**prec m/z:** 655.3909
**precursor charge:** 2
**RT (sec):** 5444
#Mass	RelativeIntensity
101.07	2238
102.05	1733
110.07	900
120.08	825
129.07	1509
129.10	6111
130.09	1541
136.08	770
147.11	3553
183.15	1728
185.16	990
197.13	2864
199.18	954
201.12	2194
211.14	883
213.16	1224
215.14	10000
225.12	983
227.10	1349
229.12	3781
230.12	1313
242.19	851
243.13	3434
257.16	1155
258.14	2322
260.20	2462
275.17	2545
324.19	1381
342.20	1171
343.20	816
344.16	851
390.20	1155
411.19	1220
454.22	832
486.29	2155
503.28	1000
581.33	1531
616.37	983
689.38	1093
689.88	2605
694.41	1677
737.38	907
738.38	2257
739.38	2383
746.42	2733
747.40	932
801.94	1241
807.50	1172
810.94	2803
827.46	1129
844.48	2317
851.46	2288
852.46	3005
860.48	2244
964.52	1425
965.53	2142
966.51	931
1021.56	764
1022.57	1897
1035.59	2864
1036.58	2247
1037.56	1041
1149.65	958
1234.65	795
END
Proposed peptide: [-17.0265]-QLLKDIIIDQK
Match confidence: 0.99
Other contenders: none in contention
Modified residues: cyclisation to pyroglutamate on the N-terminus
Molecular formula: C60H104N14O18
Monoisotopic mass: 1308.7653 Da
Mass error: +1.5 ppm
Explained intensity: 28%
Cleavages seen: 8 of 10
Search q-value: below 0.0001
Residues the ladder does not order: Q1-L2, L3-K4
Interpreted peaks: Imm-Q 101.07; y(1)-H2O 129.10; y(1)-NH3 130.09; y(1) 147.11; a(2) 197.13; b(2) 225.12; y(2)-H2O 257.16; y(2)-NH3 258.14; y(2) 275.17; y(3) 390.20; y(4) 503.28; b(5) 581.33; y(5) 616.37; b(6) 694.41; b(7) 807.50; y(7) 844.48
Probably mixed in: EIVELTQLAHNLNPELK (3+, m/z 654.36): b(2) 243.13; y(2) 260.20; b(3) 342.20; y(4) 486.29; y(7) 827.46; y(8) 964.52

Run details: Digest: trypsin. Mass spectrometer: Orbitrap Exploris 480. Fragmentation method: HCD.